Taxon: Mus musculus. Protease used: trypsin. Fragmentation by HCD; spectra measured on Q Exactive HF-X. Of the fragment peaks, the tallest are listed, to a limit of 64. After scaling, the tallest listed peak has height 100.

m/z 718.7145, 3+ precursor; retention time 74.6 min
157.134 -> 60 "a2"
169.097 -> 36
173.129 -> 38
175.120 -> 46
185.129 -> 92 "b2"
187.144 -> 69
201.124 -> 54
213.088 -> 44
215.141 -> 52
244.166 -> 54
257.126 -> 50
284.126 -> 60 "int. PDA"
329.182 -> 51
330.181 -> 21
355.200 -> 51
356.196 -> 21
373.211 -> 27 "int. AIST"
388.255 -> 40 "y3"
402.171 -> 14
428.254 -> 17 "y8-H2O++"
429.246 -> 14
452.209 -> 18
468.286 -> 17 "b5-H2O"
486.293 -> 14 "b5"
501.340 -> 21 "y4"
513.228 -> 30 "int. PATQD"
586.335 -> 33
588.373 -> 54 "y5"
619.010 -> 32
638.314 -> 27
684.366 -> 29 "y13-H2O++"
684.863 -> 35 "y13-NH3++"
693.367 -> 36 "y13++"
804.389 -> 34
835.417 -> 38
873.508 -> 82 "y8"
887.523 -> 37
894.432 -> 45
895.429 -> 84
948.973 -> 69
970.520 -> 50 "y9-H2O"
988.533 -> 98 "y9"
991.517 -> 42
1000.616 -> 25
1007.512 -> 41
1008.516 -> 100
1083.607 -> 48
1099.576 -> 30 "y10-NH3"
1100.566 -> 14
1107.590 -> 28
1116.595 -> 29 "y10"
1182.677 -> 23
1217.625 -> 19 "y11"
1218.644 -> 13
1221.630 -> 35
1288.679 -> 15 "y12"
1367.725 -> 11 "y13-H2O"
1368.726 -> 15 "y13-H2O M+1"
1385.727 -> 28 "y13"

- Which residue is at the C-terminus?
  Lysine, written K.

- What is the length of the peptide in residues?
  Peptide length = 21 residues.

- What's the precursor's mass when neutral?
  That works out to 2153.122 Da: (m/z − 1.00728) × 3.

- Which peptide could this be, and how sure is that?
  LAISTPDAPATQDGVESLLQK
Reliability: 99%

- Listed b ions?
  b2 and b5.